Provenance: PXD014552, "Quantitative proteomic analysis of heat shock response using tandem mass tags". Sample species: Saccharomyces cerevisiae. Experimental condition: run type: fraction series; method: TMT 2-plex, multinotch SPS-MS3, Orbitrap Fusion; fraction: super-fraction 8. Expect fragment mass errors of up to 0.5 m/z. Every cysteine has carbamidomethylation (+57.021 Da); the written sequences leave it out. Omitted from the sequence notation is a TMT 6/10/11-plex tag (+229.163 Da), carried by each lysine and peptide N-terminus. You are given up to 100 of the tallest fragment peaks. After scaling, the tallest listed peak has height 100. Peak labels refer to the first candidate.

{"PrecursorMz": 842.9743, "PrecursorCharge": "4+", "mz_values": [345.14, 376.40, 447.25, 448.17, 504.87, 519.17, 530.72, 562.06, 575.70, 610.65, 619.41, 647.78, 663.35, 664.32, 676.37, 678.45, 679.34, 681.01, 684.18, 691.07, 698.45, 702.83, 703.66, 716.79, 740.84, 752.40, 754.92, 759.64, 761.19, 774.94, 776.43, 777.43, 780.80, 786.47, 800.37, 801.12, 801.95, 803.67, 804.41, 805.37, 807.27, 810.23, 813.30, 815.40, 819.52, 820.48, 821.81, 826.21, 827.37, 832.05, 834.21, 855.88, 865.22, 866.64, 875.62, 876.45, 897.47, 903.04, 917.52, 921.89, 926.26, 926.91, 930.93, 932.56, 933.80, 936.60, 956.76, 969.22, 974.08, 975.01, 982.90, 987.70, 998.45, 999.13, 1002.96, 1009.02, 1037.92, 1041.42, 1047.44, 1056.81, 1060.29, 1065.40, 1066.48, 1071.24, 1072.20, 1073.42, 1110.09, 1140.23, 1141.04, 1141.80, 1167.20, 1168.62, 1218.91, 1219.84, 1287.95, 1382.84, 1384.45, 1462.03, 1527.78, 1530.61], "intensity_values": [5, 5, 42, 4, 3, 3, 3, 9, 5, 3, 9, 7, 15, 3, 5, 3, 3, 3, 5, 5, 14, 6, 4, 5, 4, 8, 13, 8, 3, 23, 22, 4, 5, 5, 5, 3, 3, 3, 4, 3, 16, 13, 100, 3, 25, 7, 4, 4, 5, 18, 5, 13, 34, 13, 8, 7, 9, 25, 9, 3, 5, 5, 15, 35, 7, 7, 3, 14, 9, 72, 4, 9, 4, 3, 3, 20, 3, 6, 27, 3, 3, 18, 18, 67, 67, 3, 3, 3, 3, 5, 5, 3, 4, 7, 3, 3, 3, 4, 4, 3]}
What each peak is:
447.25	y2 +AK
663.35	y4 +TD
776.43	y5 +L
875.62	y6 +V
932.56	y7 +G
1047.44	y8 +D
810.23	y11^2 +TLK
866.64	y12^2 +L
930.93	y13^2 +E
987.70	y14^2 +L
1110.09	y17^2 +SGT
1167.20	y18^2 +N
1009.02	y22^3
345.14	b1 +D
519.17	b3 +SS
619.41	b7^2
698.45	b9^2 +GT
754.92	b10^2 +L
819.52	b11^2 +E
774.94	b15^3
813.30	b16^3 +D
832.05	b17^3 +G
865.22	b18^3 +V
903.04	b19^3 +L
975.01	b21^3 +TD
917.52	b13-18^2
974.08	b14-18^2 or y21-18^3
448.17	y2+i
664.32	y4+i
777.43	y5+i
Interpretation: DSSCKNSGTLELTLKDGVLTDAK
Reliability: firm, 99%
Mods: only the fixed ones; Molecular formula: C133[13C]16H254N32[15N]4O48S; Error: +0.0 ppm; Matched intensity: 55%; Bond coverage: 15 of 22; Taxon: Saccharomyces cerevisiae; Measured neutral mass: 3367.868 Da; Order not shown by the fragments: C4-K5, G8-T9, T13-K15, T20-D21, A22-K23